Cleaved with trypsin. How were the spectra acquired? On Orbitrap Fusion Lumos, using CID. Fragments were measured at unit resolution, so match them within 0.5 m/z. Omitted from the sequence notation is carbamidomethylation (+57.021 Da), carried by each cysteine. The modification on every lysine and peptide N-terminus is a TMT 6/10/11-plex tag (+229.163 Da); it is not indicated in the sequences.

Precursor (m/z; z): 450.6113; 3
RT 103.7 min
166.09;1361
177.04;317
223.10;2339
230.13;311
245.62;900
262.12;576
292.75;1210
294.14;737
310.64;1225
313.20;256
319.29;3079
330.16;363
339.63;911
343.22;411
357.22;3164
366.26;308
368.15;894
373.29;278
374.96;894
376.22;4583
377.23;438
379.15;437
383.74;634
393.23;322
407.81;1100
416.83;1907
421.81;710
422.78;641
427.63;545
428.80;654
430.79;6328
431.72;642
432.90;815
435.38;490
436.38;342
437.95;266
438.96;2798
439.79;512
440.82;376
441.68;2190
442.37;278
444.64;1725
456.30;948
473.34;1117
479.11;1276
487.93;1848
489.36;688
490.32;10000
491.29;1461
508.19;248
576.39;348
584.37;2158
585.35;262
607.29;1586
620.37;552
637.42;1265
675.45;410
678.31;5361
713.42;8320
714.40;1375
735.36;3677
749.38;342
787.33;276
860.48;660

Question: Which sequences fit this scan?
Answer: LLQEFNK 99%

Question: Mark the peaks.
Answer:
245.62 y2++
292.75 b3++
319.29 y3++
343.22 b1
357.22 b4++
376.22 y1
377.23 y1 isotope
383.74 y4++
430.79 b5++
438.96 y5-H2O++
444.64 precursor-H2O+++
456.30 b2
473.34 y2-NH3
487.93 b6++
490.32 y2
491.29 y2 isotope
584.37 b3
585.35 b3 isotope
620.37 y3-NH3
637.42 y3
713.42 b4
714.40 b4 isotope
749.38 y4-NH3
860.48 b5

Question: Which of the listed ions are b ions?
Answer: b1, b2, b3, b4, b5 and b6.

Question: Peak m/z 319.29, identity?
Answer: You are looking at y3++ at m/z 319.29, which corresponds to the last 3 residues (FNK), charge 2+.